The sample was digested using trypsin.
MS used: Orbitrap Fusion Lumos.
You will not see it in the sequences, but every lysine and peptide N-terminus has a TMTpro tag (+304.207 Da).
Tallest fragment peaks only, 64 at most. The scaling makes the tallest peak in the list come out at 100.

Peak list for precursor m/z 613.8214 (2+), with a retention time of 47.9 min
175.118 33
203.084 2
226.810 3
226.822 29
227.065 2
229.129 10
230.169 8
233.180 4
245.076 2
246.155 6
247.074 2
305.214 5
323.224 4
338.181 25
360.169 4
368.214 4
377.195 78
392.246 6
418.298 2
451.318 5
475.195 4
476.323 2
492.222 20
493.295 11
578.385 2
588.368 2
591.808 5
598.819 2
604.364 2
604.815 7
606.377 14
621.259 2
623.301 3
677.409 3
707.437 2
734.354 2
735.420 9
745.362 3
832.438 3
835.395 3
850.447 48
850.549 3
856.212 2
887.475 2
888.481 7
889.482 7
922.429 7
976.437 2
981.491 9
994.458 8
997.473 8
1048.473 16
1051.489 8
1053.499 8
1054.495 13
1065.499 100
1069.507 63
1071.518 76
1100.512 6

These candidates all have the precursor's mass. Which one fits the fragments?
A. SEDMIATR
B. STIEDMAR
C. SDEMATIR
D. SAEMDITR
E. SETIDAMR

Option B.

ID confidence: 99%
Peaks accounted for:
* 175.118 = y1
* 246.155 = y2
* 377.195 = y3
* 492.222 = y4
* 621.259 = y5
* 734.354 = y6
* 835.395 = y7
* 392.246 = b1
* 493.295 = b2
* 606.377 = b3
* 735.420 = b4
* 850.447 = b5
* 981.491 = b6
* 229.129 = y2-NH3
* 360.169 = y3-NH3
* 475.195 = y4-NH3
* 588.368 = b3-H2O
* 832.438 = b5-H2O
* 578.385 = a3
* 604.815 = precursor-H2O^2+
* 305.214 = intact tag